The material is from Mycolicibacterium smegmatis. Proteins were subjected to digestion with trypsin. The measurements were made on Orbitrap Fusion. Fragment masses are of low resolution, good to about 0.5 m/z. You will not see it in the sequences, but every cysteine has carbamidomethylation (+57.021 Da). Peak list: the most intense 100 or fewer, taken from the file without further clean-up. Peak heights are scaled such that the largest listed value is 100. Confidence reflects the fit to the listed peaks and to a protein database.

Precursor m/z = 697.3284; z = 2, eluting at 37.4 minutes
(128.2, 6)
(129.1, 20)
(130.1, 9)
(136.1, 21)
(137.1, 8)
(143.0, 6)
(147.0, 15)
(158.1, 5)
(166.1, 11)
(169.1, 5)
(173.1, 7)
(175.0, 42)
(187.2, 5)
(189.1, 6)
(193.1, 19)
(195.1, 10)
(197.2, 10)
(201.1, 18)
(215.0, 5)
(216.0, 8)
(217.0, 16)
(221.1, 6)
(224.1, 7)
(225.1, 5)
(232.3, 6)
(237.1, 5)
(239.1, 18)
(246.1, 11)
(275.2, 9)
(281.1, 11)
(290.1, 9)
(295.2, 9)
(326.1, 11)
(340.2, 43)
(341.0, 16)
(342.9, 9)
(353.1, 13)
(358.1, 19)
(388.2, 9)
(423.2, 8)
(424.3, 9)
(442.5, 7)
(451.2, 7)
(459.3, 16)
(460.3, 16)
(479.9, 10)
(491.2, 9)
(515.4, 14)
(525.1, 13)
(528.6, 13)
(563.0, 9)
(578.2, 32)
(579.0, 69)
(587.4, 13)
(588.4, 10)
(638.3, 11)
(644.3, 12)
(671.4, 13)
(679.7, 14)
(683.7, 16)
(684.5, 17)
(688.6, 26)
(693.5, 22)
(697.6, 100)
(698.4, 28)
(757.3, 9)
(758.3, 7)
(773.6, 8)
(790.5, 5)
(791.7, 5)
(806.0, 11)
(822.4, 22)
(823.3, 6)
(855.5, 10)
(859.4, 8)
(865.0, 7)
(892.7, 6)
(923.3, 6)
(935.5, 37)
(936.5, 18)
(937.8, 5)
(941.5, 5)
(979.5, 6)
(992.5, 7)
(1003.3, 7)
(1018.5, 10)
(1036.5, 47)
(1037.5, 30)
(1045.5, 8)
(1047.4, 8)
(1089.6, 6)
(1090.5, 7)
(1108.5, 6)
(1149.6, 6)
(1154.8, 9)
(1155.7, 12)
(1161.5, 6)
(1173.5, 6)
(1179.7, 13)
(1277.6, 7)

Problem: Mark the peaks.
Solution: y1 (175.0); y6 (693.5); y7 (822.4); y8 (935.5); y9 (1036.5); y10 (1173.5); y10++ (587.4); b2 (221.1); b3 (358.1); b4 (459.3); b10 (1090.5); y1-NH3 (158.1); y4-NH3 (491.2); y9-H2O (1018.5); b3-H2O (340.2); a2 (193.1); precursor-H2O++ (688.6); immonium Y (136.1); y7 M+1 (823.3); y8 M+1 (936.5); y9 M+1 (1037.5)

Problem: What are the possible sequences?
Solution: GYHTLENAFGER (confident, 99%)

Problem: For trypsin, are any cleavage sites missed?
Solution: No missed sites.